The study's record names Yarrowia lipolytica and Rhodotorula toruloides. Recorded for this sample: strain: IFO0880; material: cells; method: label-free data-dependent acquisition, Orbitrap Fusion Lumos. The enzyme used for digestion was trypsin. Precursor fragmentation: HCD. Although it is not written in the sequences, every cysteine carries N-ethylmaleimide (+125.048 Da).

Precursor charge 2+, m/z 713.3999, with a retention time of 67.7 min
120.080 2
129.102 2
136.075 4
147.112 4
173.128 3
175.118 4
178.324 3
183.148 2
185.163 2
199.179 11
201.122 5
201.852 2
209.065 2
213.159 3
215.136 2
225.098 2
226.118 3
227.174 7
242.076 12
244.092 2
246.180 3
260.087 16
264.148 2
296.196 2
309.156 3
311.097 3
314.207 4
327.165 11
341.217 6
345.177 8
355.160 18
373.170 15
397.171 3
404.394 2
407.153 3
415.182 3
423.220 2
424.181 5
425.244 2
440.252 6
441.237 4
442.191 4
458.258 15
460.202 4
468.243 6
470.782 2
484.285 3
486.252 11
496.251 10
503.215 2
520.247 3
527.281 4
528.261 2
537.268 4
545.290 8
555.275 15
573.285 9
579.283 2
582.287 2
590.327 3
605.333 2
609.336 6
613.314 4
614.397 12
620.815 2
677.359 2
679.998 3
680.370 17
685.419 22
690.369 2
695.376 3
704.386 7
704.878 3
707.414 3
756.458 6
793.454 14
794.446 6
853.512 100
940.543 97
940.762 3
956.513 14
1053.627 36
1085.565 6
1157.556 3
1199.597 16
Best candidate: N[Deamidated]GSLLSPAPQTLVK [0.99]
Mods: deamidation on N1; Mass error: -1.6 ppm; Intensity explained: 68%; Backbone bonds with an ion: 8 of 13; Order taken from the database: N1-S3, P9-L12
Ions assigned: 147.112 [y1] | 246.180 [y2] | 685.419 [y6] | 756.458 [y7] | 853.512 [y8] | 940.543 [y9] | 1053.627 [y10] | 260.087 [b3] | 373.170 [b4] | 486.252 [b5] | 573.285 [b6] | 129.102 [y1-18] | 242.076 [b3-18] | 355.160 [b4-18] | 468.243 [b5-18] | 555.275 [b6-18] | 345.177 [a4] | 458.258 [a5] | 545.290 [a6] | 704.386 [precursor-18(2+)] | 704.878 [precursor-17(2+)] | 173.128 [internal SL-28] | 185.163 [internal LV-28] | 199.179 [internal LL-28] | 201.122 [internal SL] | 213.159 [internal LV] | 215.136 [internal TL] | 226.118 [internal PQ] | 227.174 [internal LL] | 296.196 [internal SLL-18] | 309.156 [internal PQT-18] | 314.207 [internal SLL] | 327.165 [internal PQT] | 440.252 [internal PQTL]